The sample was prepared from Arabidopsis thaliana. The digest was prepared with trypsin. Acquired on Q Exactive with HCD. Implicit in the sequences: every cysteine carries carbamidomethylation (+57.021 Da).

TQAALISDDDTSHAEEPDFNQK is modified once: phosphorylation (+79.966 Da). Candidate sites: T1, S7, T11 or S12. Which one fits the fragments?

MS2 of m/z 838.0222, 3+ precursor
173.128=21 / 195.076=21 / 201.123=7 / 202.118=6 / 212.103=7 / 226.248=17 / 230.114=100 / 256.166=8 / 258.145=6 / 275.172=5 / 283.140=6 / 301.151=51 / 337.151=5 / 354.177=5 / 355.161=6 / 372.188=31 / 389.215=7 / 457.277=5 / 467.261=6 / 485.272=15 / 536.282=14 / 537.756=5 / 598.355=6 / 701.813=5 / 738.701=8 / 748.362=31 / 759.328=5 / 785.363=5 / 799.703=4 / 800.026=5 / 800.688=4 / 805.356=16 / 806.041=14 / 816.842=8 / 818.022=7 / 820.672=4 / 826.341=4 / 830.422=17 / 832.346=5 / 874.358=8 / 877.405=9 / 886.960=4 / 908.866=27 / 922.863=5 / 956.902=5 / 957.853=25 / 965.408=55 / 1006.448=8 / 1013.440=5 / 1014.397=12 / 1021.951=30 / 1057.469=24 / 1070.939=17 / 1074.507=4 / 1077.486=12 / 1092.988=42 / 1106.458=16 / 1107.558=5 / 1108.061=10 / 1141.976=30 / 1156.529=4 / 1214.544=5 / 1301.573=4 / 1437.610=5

Site assignment: S7 (TQAALIS[Phospho]DDDTSHAEEPDFNQK). When tested against y12^2 at 701.813, y14^2 at 816.842 and y15^2 at 874.358, the placement at S7 holds and the placement at T11 does not. y12^2 at 701.813, y14^2 at 816.842 and y15^2 at 874.358 will fit S7 but will not fit S12. The ions b2 at 230.114, b3 at 301.151 and y20^2 at 1141.976 fit S7 and not T1.

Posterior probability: 99%
Fragment assignments: b2 230.114, y17-98^2 965.408, b3 301.151, y20-98^2 1092.988, y6 748.362, b4 372.188, y18-98^2 1021.951, y20^2 1141.976, y16-98^2 908.866, y16^2 957.853, y19-98^2 1057.469, y18^2 1070.939, y19^2 1106.458, prec-98^3 805.356, b5 485.272, y4 536.282, y9 1077.486, y17^2 1014.397, y7 877.405, y8 1006.448, y15^2 874.358, int AAL 256.166, y14^2 816.842, y3 389.215, b2-18 212.103, b5-18 467.261, a2 202.118, y2-17 258.145, b6 598.355, b3-18 283.140, b4-17 355.161, y2 275.172, b4-18 354.177, y12^2 701.813, b19-98^2 1013.440, prec-17^3 832.346, y13^2 759.328, a5 457.277, b17-17^2 922.863, y10 1214.544, y11 1301.573